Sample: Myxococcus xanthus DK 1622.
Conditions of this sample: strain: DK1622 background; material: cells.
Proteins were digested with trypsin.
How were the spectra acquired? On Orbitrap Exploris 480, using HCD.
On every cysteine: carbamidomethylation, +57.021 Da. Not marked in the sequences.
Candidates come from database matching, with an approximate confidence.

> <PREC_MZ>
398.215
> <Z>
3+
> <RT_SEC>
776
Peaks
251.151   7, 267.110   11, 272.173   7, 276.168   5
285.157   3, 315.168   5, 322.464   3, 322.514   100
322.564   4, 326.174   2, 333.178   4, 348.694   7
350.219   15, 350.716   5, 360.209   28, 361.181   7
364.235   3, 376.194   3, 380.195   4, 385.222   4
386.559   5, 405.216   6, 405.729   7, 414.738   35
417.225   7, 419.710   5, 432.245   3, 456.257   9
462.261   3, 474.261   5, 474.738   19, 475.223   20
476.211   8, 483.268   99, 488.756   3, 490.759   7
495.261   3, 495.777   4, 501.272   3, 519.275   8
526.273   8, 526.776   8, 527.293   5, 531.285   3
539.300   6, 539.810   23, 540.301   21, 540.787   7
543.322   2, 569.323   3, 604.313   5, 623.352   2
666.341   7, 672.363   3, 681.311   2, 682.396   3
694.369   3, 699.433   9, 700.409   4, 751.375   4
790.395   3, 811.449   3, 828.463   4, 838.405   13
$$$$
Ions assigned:
350.219: b6-H2O 2+
361.181: y3
376.194: y6 2+
419.710: y7 2+
474.738: y8-H2O 2+
475.223: y8-NH3 2+
476.211: y4
604.313: y5
699.433: b6-H2O
700.409: b6-NH3
751.375: y6
838.405: y7
Candidate: IIQSFKDEGR, probability 0.98
Modified residues: none | Explained intensity: 18% | Bonds covered: 5 of 9 | Order taken from the database: I1-Q3, E8-R10